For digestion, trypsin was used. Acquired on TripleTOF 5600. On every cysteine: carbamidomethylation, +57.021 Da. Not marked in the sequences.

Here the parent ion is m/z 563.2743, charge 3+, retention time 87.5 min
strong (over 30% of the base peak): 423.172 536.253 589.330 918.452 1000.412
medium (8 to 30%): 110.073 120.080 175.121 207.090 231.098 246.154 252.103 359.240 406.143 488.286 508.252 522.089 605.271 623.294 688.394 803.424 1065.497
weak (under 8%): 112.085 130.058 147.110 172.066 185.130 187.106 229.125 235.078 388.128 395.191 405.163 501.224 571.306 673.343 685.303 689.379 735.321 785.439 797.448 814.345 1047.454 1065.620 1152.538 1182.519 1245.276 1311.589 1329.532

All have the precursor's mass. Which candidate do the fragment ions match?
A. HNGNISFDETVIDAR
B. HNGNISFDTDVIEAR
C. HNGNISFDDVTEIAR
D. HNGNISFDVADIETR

Final answer: C, HNGNISFDDVTEIAR. How many b and y ions does each candidate match? 8 for A, 9 for B, 13 for C and 7 for D.

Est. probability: 99%
Fragment assignments: 110.073 = H immonium | 120.080 = F immonium | 175.121 = y1 | 185.130 = IA internal | 229.125 = y2-NH3 | 231.098 = TE internal | 235.078 = b2-NH3 | 246.154 = y2 | 359.240 = y3 | 405.163 = b4-H2O | 406.143 = b4-NH3 | 423.172 = b4 | 488.286 = y4 | 536.253 = b5 | 589.330 = y5 | 605.271 = b6-H2O | 623.294 = b6 | 688.394 = y6 | 803.424 = y7 | 918.452 = y8 | 1000.412 = b9 | 1152.538 = y10 | 1182.519 = b11-H2O